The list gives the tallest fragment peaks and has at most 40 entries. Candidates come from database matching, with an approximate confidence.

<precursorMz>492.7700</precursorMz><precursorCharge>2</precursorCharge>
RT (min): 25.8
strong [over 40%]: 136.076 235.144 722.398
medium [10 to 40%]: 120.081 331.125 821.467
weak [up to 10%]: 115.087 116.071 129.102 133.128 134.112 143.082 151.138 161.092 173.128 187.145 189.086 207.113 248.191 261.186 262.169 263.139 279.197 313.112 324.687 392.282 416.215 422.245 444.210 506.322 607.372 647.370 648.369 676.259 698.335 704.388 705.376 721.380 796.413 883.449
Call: YVDTNLQK(+4.03)
Est. probability: 0.99
PTMs: a SILAC label on K8
Precursor error: +2.9 ppm
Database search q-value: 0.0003
Protein match: Mortality factor 4-like protein 1 (MORF4L1, Q9UBU8)
Taxon: Homo sapiens
Precursor neutral mass: 983.525 Da
Peaks accounted for:
  136.076 Imm-Y
  235.144 a2
  722.398 y6
  821.467 y7
  331.125 int DTN
  607.372 y5
  151.138 y1
  444.210 int DTNL
  263.139 b2
  279.197 y2
  262.169 y2-NH3
  133.128 y1-H2O
  392.282 y3
  261.186 y2-H2O
  134.112 y1-NH3
  704.388 y6-H2O
  705.376 y6-NH3
  313.112 int DTN-H2O
  506.322 y4

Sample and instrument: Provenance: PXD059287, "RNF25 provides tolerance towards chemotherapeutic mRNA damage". Derived from Homo sapiens. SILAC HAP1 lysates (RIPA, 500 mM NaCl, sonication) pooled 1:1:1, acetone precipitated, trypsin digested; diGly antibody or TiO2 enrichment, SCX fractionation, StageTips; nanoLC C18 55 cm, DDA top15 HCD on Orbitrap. The sample: strain: HAP1; material: cells; dose: 5 µM; time: 4 hours; extract: diGly (ubiquitin remnant) peptide enrichment. The digest was prepared with trypsin. Instrument = Q Exactive Plus; fragmentation = HCD.